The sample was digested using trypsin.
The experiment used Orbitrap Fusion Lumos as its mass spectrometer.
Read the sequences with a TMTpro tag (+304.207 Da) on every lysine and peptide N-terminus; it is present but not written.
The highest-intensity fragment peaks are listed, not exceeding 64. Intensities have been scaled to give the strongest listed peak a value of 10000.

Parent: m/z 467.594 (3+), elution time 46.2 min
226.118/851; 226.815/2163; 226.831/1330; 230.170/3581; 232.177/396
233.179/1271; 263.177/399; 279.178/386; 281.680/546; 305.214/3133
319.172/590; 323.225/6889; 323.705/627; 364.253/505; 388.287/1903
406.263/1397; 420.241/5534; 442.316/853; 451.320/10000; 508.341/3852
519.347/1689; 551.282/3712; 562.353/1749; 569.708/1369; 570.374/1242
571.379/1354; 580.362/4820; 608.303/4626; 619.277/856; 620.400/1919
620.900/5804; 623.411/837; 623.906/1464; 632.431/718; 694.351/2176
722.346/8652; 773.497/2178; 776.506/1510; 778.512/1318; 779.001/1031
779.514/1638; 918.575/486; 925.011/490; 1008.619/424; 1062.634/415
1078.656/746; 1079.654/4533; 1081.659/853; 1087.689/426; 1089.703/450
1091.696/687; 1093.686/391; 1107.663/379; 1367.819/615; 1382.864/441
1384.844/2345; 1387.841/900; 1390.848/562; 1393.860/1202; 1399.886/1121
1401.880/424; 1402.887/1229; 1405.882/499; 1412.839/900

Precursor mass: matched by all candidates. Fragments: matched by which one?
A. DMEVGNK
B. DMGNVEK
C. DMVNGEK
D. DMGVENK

DMGNVEK (B). Totals of matched b and y ions: 3 for A, 6 for B, 4 for C and 4 for D.

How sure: 0.99
Interpreted peaks:
  451.320 y1 +K
  580.362 y2 +E
  420.241 b1 +D
  551.282 b2 +M
  608.303 b3 +G
  722.346 b4 +N
  562.353 y2-H2O
  281.680 y2-H2O^2
  694.351 a4
  305.214 cleaved tag